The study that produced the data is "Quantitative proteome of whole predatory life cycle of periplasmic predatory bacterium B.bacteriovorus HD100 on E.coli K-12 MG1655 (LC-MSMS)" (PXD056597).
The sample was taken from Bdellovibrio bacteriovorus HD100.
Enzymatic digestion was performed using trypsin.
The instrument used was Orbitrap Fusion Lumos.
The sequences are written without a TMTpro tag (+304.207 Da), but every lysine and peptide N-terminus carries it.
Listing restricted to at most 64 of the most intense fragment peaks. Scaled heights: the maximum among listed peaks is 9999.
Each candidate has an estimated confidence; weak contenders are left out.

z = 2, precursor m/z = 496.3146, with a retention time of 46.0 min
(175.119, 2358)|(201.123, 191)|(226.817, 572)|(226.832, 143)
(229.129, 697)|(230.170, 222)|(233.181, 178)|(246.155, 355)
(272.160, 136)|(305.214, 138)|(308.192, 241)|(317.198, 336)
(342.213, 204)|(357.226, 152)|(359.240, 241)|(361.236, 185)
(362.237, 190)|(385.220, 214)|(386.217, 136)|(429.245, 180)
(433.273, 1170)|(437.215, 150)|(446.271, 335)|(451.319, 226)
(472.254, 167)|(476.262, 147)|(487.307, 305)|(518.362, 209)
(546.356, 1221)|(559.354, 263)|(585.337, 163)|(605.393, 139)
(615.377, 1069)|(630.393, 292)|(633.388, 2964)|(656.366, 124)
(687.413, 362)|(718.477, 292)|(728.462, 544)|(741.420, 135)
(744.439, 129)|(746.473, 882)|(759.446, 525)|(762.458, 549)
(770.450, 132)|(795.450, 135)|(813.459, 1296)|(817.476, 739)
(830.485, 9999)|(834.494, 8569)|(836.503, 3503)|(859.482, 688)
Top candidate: GAISIAR
Estimated probability: 99%
Modified residues: only the fixed ones
Chemical formula: C37[13C]7H79N11[15N]2O12
Calculated mass: 990.6147 Da
Intensity explained: 32%
Cleavages seen: 6 of 6
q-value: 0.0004
Protein: S1 motif domain-containing protein (Bd0954, Q6MPA5)
Location: 442-448
Neutral mass: 990.615 Da
Matched peaks:
- 175.119: y1
- 246.155: y2
- 359.240: y3
- 446.271: y4
- 559.354: y5
- 630.393: y6
- 362.237: b1
- 433.273: b2
- 546.356: b3
- 633.388: b4
- 746.473: b5
- 229.129: y2-NH3
- 342.213: y3-NH3
- 429.245: y4-NH3
- 615.377: b4-H2O
- 728.462: b5-H2O
- 518.362: a3
- 605.393: a4
- 718.477: a5
- 487.307: prec-H2O^2
- 272.160: AIS internal
- 305.214: intact tag